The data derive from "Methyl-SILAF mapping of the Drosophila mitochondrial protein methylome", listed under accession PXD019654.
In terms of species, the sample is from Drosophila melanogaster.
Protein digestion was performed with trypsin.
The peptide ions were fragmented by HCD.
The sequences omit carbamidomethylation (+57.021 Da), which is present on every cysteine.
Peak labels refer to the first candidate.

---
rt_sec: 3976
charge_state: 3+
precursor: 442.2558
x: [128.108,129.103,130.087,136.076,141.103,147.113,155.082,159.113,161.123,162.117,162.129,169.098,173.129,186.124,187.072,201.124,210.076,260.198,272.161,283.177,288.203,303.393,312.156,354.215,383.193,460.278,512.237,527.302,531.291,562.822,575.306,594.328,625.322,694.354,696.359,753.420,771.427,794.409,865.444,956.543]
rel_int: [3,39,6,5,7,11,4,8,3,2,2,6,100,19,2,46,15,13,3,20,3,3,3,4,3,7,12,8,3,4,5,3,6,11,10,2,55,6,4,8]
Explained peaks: 147.113: y1+ +K; 260.198: y2+ +I; 460.278: y4+ +AE; 575.306: y5+ +D; 771.427: y7+ +PV; 956.543: y9+ +GK; 527.302: y10++ +P; 562.822: y11++ +A; 201.124: b2+ +SL; 272.161: b3+ +A; 129.103: y1-H2O+; 130.087: y1-NH3+; 753.420: y7-H2O+; 173.129: a2+; 141.103: int. AP-CO; 155.082: int. PG; 169.098: int. AP; 186.124: int. GK; 187.072: int. DA; 283.177: int. PGK; 312.156: int. PVD; 354.215: int. APGK; 383.193: int. PVDA; 512.237: int. PVDAE; 594.328: int. PGKPVD; 625.322: int. PVDAEI
Potential peptides:
  SLAPGKPVDAEIK (confident, 99%)
Modifications: none
Calculated mass: 1323.7398 Da
Error: +4.3 ppm
Intensity explained: 83%
Bonds covered: 8 of 12
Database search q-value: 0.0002
Protein match: Aconitate hydratase, mitochondrial (mAcon1, Q9VIE8)
Protein positions: 739-751
Observed mass: 1323.746 Da
Residues the ladder does not order: S1-L2, G5-K6, P7-V8, A10-E11